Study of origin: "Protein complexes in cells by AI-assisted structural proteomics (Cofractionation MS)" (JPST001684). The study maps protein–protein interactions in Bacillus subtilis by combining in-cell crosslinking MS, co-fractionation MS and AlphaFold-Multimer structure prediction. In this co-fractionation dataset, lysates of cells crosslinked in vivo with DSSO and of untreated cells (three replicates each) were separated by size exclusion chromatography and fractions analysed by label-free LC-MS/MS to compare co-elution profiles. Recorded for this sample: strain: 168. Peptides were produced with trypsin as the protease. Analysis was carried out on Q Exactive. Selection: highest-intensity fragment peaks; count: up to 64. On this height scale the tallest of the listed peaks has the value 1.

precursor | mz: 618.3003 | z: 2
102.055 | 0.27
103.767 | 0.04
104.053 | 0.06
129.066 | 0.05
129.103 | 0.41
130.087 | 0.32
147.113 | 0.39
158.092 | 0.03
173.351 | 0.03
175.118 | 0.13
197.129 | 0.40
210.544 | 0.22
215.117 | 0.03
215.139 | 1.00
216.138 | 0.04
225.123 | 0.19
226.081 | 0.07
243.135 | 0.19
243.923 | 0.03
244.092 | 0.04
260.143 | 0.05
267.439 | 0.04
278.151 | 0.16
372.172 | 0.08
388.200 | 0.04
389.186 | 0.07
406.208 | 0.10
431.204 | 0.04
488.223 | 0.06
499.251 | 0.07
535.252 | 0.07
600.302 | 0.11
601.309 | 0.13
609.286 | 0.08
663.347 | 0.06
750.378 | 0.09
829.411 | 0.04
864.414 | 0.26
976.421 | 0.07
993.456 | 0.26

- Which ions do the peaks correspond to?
  m/z 147.113: y1+
m/z 278.151: y2+
m/z 406.208: y3+
m/z 535.252: y4+
m/z 663.347: y5+
m/z 750.378: y6+
m/z 864.414: y7+
m/z 993.456: y8+
m/z 243.135: b2+
m/z 372.172: b3+
m/z 129.103: y1-H2O+
m/z 130.087: y1-NH3+
m/z 260.143: y2-H2O+
m/z 388.200: y3-H2O+
m/z 389.186: y3-NH3+
m/z 976.421: y8-NH3+
m/z 488.223: y8-H2O++
m/z 225.123: b2-H2O+
m/z 102.055: a1+
m/z 215.139: a2+
m/z 609.286: parent-H2O++
m/z 226.081: int. EN-H2O
m/z 244.092: int. EN
m/z 104.053: imm M

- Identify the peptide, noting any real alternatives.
  1. ELENSKEQMK (99%)

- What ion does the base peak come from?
  m/z 215.139 is labelled a2+, which refers to the first 2 residues (EL), charge 1+, minus CO.

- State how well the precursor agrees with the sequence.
  The mass error is -0.2 ppm, as the calculated m/z is 618.3005.

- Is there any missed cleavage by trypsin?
  Missed cleavage count: 1; located after K6.